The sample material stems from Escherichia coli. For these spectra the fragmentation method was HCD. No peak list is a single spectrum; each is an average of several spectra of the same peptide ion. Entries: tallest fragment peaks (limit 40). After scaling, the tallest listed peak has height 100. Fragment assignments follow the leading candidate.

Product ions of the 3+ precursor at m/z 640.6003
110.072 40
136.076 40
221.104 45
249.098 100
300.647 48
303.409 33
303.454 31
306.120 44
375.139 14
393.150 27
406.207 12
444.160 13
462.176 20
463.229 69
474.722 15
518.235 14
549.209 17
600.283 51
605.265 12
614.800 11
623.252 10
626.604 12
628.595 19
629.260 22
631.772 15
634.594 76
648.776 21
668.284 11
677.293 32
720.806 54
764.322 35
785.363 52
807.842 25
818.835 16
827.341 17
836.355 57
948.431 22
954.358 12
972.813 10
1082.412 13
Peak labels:
b2: 249.098
precursor-H2O(3+): 634.594
y5: 463.229
y18(2+): 836.355
y15(2+): 720.806
y8: 785.363
y6: 600.283
y6(2+): 300.647
a2: 221.104
b3: 306.120
imm Y: 136.076
imm H: 110.072
y16(2+): 764.322
y14(2+): 677.293
b4: 393.150
y17(2+): 807.842
y9: 948.431
y13(2+): 648.776
b5-H2O: 462.176
y18-H2O(2+): 827.341
b6-H2O: 549.209
y9(2+): 474.722
y10(2+): 518.235
b4-H2O: 375.139
y12(2+): 605.265
y4: 406.207
b11-H2O: 954.358
y14-H2O(2+): 668.284
Peptide call: Q(-17.03)HGSSSGSSSSYGQHGSGSR - firm
Mods: cyclisation to pyroglutamate on Q1; Formula: C74H110N28O33; Monoisotopic mass: 1918.7790 Da; Share of listed intensity explained: 83%; Bond coverage: 13 of 19